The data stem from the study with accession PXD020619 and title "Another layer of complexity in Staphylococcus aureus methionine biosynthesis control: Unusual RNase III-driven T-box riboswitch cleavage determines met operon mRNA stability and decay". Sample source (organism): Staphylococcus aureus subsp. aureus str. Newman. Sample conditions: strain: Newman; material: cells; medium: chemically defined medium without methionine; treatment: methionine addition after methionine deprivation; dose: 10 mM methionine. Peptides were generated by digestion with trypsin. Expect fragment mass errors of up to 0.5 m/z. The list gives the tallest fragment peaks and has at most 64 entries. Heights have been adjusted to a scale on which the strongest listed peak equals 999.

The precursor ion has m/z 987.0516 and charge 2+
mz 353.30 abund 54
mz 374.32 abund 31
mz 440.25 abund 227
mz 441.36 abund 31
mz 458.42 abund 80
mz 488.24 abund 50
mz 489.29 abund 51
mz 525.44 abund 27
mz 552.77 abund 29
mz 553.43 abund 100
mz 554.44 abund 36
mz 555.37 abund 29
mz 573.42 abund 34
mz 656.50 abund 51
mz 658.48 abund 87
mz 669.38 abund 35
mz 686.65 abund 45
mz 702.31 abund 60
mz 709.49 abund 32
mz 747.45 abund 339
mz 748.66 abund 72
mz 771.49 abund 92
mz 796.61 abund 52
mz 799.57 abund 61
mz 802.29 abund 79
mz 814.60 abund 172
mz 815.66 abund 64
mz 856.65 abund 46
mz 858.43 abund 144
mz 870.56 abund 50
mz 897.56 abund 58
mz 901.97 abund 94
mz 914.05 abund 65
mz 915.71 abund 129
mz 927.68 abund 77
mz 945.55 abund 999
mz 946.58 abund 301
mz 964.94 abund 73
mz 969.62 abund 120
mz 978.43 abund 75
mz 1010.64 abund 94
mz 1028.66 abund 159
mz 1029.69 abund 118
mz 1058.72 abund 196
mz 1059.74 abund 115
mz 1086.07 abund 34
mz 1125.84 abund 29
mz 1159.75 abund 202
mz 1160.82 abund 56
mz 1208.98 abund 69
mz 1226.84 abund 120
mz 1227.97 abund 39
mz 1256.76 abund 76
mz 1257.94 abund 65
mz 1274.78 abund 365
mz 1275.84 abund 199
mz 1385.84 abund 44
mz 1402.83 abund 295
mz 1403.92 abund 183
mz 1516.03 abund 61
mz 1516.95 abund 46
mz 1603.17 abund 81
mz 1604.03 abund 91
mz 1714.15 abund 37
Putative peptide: (cam)-ISLSIKDTLPTPFENIK
Conf.: favoured
Neutral mass: 1972.089 Da
Fragment ions:
ion	m/z
y8	945.55
y11	1274.78
y6	747.45
y8 M+1	946.58
y12	1402.83
b4-H2O	440.25
y10	1159.75
y11 M+1	1275.84
y9	1058.72
y12 M+1	1403.92
b7	814.60
b9	1028.66
y15 2+	858.43
b8	915.71
b11	1226.84
b9 M+1	1029.69
y9 M+1	1059.74
b5-H2O	553.43
b9-H2O	1010.64
y16 2+	901.97
y14 M+1	1604.03
y14	1603.17
b4	458.42
y14 2+	802.29
y8-H2O	927.68
y11-H2O	1256.76
y11-H2O M+1	1257.94
b7 M+1	815.66
y13	1516.03
b8-H2O	897.56
y10 M+1	1160.82
b3-H2O	353.30
b7-H2O	796.61
y13 M+1	1516.95
y12-NH3	1385.84
b11 M+1	1227.97
b15	1714.15
b5-H2O M+1	554.44
y3	374.32
b10	1125.84